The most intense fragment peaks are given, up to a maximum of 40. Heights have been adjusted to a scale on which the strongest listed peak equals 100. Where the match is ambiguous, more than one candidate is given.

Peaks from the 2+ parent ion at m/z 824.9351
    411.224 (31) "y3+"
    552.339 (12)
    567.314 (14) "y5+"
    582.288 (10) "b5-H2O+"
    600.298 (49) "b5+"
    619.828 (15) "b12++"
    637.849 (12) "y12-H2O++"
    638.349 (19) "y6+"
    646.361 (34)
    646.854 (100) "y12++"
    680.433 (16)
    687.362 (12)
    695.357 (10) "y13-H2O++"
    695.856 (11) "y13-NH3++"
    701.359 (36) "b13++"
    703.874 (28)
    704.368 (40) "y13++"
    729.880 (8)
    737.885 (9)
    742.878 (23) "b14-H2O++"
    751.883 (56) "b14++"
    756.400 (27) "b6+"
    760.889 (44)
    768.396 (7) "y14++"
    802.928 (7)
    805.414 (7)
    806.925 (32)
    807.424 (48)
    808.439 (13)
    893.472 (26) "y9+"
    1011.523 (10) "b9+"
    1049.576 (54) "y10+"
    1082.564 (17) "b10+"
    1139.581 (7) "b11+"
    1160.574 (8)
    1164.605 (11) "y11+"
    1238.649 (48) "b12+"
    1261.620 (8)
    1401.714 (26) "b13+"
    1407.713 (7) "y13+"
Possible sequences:
* IQDKN[Deamidated]RPSAAGVYTK (confident)
Modified residues: deamidation on N5
Theoretical neutral mass: 1647.8580 Da
Precursor error: -1.4 ppm
Bond coverage: 12 of 14
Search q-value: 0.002

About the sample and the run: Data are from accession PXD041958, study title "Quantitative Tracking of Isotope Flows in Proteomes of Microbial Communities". Protein cleavage by trypsin. MS2 spectra: CID, acquired on LTQ Orbitrap Velos.